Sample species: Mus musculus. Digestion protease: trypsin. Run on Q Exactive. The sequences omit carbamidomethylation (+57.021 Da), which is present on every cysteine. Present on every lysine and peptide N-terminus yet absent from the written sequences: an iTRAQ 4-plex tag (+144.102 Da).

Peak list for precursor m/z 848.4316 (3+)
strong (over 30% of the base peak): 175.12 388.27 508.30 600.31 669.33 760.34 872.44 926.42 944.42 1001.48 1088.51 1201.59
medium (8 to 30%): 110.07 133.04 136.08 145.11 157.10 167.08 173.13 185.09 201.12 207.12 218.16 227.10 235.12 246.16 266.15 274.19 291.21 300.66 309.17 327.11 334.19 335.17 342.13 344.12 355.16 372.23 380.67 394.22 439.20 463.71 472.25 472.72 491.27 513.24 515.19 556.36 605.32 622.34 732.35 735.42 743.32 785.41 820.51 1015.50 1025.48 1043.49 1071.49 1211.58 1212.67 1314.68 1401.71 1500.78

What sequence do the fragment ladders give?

At charge 3+, a precursor m/z of 848.4316 gives a neutral mass of 2542.273 Da.

Series: y; read from: C-terminus; start: water plus a proton (19.018):
y1 175.12: +156.10 = R
y2 274.19: +99.07 = V
y4 508.30: +234.11 = a mass that would fit A + Y, or F + S, or H + P
y5 622.34: +114.04 = N
y6 785.41: +163.07 = Y
y7 872.44: +87.03 = S
y8 1001.48: +129.04 = E
y9 1088.51: +87.03 = S
y10 1201.59: +113.08 = L/I
y11 1314.68: +113.09 = L/I
y12 1401.71: +87.03 = S
y13 1500.78: +99.07 = V
Spacing between the final y ion and MH+: 1042.50 = an unassigned stretch

b ladder, read from the N-terminal end, beginning with a proton (1.007):
b1 246.16: +245.15 = T with the terminal +144.10
b3 472.25: +226.09 = a mass that would fit E + P
b4 600.31: +128.06 = Q
b5 760.34: +160.03 = C(+57.02)
b7 944.42: +184.08 = a mass that would fit P + S
b8 1043.49: +99.07 = V

These steps get as far as T[226.09 Da]QC[184.08 Da]VVSLLSESYN[234.11 Da]VR, leaving the gaps open. Mass does not tell L from I, so L stands for either.

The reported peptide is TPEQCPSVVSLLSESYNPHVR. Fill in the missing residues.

- PE: calculated 226.095, observed 226.09
- PS: calculated 184.085, observed 184.08
- PH: calculated 234.112, observed 234.11
Calculated mass 2542.261 Da; observed 2542.273 Da.

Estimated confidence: 0.90
Peak annotations: immonium H at 110.07 | immonium C(cam) at 133.04 | immonium Y at 136.08 | tag ion at 145.11 | int PS-CO at 157.10 | int PS-H2O at 167.08 | int SL-CO at 173.13 | y1 at 175.12 | int PS at 185.09 | int SL at 201.12 | int PH-CO at 207.12 | a1 at 218.16 | int PE at 227.10 | int PH at 235.12 | b1 at 246.16 | y2 at 274.19 | int PHV at 334.19 | int PEQ at 355.16 | y3-NH3 at 394.22 | b3 at 472.25 | y4-NH3 at 491.27 | y4 at 508.30 | int PEQC at 515.19 | b4 at 600.31 | y5-NH3 at 605.32 | y5 at 622.34 | a5 at 732.35 | b5-NH3 at 743.32 | b5 at 760.34 | y6 at 785.41 | y7 at 872.44 | b7-H2O at 926.42 | b7 at 944.42 | y8 at 1001.48 | a8 at 1015.50 | b8-H2O at 1025.48 | b8 at 1043.49 | y9-NH3 at 1071.49 | y9 at 1088.51 | y10 at 1201.59 | b10-H2O at 1211.58 | y11 at 1314.68 | y12 at 1401.71 | y13 at 1500.78